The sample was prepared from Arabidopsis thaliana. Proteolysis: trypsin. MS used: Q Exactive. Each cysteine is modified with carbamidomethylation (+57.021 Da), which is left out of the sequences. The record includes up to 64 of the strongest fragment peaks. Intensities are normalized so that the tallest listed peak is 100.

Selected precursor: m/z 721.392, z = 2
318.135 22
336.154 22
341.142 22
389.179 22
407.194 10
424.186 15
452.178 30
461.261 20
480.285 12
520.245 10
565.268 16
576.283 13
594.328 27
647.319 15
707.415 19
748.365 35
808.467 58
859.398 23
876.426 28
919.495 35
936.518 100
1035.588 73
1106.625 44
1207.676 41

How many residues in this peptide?
Number of residues: 13.

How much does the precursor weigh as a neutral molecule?
1440.769 Da, from (m/z − 1.00728) × 2.

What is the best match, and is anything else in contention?
YATAVQTINSFVK (confidence 99%)

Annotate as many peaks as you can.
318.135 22 none
336.154 22 b(3)
341.142 22 none
389.179 22 b(4)-H2O
407.194 10 b(4)
424.186 15 none
452.178 30 none
461.261 20 none
480.285 12 y(4)
520.245 10 none
565.268 16 none
576.283 13 none
594.328 27 y(5)
647.319 15 none
707.415 19 y(6)
748.365 35 none
808.467 58 y(7)
859.398 23 none
876.426 28 none
919.495 35 y(8)-NH3
936.518 100 y(8)
1035.588 73 y(9)
1106.625 44 y(10)
1207.676 41 y(11)